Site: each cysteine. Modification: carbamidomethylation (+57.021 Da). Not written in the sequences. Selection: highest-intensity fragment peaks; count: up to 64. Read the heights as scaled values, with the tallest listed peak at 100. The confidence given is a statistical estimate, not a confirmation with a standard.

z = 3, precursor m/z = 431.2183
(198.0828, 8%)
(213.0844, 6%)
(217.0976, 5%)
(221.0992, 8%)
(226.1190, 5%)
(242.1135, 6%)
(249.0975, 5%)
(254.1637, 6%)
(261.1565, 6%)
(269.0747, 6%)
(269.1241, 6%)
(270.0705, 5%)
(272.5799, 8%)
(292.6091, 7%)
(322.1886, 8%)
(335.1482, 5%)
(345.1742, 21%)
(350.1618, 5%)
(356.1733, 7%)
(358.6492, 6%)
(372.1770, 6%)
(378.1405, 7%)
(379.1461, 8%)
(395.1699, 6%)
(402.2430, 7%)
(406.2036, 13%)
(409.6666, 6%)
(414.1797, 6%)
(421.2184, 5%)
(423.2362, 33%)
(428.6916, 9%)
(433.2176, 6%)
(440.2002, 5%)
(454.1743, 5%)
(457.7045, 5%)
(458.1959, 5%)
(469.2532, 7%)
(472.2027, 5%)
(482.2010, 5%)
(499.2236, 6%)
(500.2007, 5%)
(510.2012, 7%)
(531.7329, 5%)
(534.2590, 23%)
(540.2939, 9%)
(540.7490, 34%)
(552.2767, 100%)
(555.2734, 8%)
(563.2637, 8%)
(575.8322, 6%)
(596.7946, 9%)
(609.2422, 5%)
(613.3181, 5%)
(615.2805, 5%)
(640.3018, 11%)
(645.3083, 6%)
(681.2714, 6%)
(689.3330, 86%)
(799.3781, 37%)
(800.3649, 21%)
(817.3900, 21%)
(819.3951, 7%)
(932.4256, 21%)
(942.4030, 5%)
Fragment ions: y3 423.2362, y4 552.2767, y5 689.3330, y5²⁺ 345.1742, y6 817.3900, y7 932.4256, y9²⁺ 596.7946, y3-NH3 406.2036, y4-H2O 534.2590, y6-H2O 799.3781, y6-NH3 800.3649, y7-H2O²⁺ 457.7045, y7-NH3²⁺ 458.1959, y8-NH3²⁺ 531.7329, QHE internal 395.1699, HEF internal 414.1797
Peptide: VLFDQHEFTR
Confidence in the match: 99%
Modifications: none; Elemental formula: C59H86N16O17; Monoisotopic mass: 1290.6357 Da; Share of listed intensity explained: 55%; Bonds covered: 6 of 9; From protein: Cyclohexanone monooxygenase (CCNA_01410, A0A0H3C9A6); Measured neutral mass: 1290.633 Da; Stretches of unproven order: L2-F3, F8-R10

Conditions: Species sampled: Caulobacter vibrioides NA1000. Conditions of this sample: strain: NA1000; material: whole cells. Proteins were digested with trypsin. Run on timsTOF Pro.